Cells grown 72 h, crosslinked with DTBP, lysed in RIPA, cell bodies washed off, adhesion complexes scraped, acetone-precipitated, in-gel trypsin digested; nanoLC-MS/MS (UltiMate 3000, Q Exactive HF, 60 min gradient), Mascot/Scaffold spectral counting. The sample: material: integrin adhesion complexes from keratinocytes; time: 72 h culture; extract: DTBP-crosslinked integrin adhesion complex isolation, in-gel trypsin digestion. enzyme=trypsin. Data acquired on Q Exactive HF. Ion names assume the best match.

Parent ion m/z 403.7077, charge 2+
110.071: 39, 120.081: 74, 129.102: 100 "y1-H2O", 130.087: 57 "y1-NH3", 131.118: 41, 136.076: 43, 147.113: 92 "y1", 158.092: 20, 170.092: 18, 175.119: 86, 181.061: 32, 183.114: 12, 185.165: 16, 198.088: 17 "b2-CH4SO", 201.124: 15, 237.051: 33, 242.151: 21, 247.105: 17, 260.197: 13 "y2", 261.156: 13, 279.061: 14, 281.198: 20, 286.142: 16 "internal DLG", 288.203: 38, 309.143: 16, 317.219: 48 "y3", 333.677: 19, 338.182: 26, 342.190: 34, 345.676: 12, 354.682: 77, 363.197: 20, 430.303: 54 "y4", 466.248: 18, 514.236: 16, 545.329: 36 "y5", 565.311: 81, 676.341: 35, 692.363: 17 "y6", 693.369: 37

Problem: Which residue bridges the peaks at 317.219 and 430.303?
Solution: Measured gap 113.084 versus residue mass 113.084: a match to leucine or isoleucine (L/I).

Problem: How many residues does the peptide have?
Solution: 7 residues.

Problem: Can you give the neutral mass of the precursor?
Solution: The calculation (m/z − 1.00728) × 2 returns 805.401 Da.

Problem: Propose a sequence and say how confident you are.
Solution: NM[+15.9949]DLGLK (confident)